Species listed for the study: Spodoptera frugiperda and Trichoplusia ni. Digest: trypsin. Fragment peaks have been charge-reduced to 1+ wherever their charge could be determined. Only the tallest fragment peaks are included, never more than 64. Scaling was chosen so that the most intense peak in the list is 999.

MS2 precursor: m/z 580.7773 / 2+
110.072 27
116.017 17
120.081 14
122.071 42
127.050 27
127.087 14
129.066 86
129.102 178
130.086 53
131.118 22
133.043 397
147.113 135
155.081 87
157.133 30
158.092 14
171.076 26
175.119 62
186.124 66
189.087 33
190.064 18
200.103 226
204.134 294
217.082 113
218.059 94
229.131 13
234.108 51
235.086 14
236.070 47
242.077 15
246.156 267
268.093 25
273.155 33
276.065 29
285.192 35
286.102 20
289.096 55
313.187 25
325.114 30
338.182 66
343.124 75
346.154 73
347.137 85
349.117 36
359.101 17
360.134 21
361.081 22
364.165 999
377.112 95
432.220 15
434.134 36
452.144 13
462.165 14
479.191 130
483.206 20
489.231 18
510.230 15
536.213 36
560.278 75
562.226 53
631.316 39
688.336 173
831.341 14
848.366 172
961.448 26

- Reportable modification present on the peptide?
  The answer is yes: carbamidomethylation on C5.

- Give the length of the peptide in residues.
  13 residues long.

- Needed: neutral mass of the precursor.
  A neutral mass of 1159.540 Da follows from (m/z − 1.00728) × 2.

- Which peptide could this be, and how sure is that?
  GAALC(cam)GAGAADAR
Estimated confidence: 99%

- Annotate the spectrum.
  y1 175.119; y2 246.156; y4 432.220; y6 560.278; y7 631.316; y8 688.336; y9 848.366; y10 961.448; b2 129.066; b3 200.103; b4 313.187; y1-NH3 158.092; y2-NH3 229.131; y9-NH3 831.341; a4 285.192; int C(cam)GA 289.096; C(cam) immonium 133.043

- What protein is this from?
  E3 ubiquitin-protein ligase (LOC118262701, A0A9R0DUG3, Spodoptera frugiperda), residues 1723 to 1735; number of other genes with the same peptide: 1.

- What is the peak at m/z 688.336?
  What appears at m/z 688.336 is y8, namely the last 8 residues (GAGAADAR), charge 1+.

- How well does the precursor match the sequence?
  Theory gives m/z 580.7775; the error is then -0.3 ppm.